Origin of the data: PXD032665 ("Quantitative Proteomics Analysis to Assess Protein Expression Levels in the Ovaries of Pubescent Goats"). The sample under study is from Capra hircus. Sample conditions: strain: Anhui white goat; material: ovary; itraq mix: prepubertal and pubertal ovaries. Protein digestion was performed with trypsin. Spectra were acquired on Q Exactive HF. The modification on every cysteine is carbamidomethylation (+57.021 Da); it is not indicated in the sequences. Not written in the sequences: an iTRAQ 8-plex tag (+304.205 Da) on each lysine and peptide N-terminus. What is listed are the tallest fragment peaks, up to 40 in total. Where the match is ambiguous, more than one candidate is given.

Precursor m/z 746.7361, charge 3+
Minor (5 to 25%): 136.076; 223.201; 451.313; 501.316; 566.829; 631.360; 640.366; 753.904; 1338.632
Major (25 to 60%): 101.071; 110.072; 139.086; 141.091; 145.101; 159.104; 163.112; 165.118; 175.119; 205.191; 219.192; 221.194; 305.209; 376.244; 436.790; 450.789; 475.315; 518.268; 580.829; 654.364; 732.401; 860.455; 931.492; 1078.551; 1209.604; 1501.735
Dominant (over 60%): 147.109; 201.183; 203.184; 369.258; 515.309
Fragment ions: 515.309 -> b3^2+; 369.258 -> b1^2+; 175.119 -> y1; 931.492 -> y8; 1209.604 -> y10; 1078.551 -> y9; 860.455 -> y7; 580.829 -> b4^2+; 1501.735 -> y12; 305.209 -> intact tag; 654.364 -> b5^2+; 450.789 -> b2^2+; 732.401 -> y6; 518.268 -> y4; 101.071 -> imm Q; 753.904 -> b7^2+; 1338.632 -> y11; 631.360 -> y5; 136.076 -> imm Y
Candidate peptides: {"KYEMFAQTLQQSR": 0.99}
Formula: C85[13C]14H160N26[15N]2O28S
Monoisotopic mass: 2237.2088 Da
Mass error: -10.0 ppm
Backbone bonds with an ion: 10 of 12
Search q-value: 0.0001
Measured neutral mass: 2237.186 Da
Stretches of unproven order: Q10-S12